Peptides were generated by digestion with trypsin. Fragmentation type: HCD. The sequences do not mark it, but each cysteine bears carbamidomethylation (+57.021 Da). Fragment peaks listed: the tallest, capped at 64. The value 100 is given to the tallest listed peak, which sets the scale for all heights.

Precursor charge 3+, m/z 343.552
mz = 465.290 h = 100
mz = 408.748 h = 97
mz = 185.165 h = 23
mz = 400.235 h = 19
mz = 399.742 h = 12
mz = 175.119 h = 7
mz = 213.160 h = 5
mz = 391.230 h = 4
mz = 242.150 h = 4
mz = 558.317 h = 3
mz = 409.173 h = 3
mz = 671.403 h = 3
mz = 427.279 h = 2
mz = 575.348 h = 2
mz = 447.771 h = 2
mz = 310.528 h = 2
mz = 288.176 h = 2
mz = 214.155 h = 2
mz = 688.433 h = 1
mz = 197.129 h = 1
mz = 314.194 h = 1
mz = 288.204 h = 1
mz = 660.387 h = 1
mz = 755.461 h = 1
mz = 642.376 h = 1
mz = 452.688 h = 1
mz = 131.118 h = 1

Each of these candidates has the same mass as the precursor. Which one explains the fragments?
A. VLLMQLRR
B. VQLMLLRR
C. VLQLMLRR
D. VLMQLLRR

C. Looking at matched b and y ions, we get 4 for A, 3 for B, 7 for C and 4 for D.

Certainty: firm
Explained peaks:
  175.119 y1
  185.165 a2
  213.160 b2
  214.155 internal LQ-CO
  242.150 internal LQ
  288.176 y4++
  310.528 y7+++
  314.194 y2-NH3
  400.235 y6-NH3++
  408.748 y6++
  427.279 y3-NH3
  465.290 y7++
  558.317 y4-NH3
  575.348 y4
  671.403 y5-NH3
  688.433 y5